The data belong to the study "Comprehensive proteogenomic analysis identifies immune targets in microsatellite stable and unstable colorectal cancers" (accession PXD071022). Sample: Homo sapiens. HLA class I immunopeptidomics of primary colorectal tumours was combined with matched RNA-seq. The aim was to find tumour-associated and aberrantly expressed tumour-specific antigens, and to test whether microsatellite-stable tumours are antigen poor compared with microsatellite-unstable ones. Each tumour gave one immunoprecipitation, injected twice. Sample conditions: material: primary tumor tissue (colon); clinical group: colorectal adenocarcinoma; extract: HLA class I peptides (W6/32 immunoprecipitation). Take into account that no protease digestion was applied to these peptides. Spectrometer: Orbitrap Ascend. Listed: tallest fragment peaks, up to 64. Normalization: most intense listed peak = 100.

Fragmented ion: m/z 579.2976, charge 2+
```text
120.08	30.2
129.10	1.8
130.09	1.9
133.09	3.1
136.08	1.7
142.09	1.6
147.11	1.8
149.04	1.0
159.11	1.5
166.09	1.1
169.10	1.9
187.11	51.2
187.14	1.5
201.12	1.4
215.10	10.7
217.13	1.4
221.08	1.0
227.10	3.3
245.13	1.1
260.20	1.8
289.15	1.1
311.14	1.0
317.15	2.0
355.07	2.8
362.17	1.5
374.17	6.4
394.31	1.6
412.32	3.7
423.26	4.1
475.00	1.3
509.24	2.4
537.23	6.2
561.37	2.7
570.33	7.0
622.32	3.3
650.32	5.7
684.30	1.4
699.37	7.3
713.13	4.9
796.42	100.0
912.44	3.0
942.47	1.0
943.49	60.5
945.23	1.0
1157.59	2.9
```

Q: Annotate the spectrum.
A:
| m/z | ion |
|---|---|
| 147.11 | y1 |
| 260.20 | y2 |
| 423.26 | y3 |
| 570.33 | y4 |
| 699.37 | y5 |
| 796.42 | y6 |
| 943.49 | y7 |
| 215.10 | b2 |
| 362.17 | b3 |
| 129.10 | y1-H2O |
| 130.09 | y1-NH3 |
| 187.11 | a2 |
| 1157.59 | prec |
| 217.13 | internal FP-CO |
| 227.10 | internal PE |
| 245.13 | internal FP |
| 311.14 | internal FY |
| 374.17 | internal FPE |
| 537.23 | internal PEFY |
| 650.32 | internal PEFYL |
| 120.08 | imm. F |
| 136.08 | imm. Y |

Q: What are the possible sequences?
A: DVFPEFYLK 99%

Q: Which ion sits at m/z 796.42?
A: Ion y6 is the peak at m/z 796.42: the last 6 residues (PEFYLK), charge 1+.

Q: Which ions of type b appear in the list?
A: b2 and b3.

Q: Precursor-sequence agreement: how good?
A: The calculated m/z equals 579.2975; accordingly, the error equals +0.2 ppm.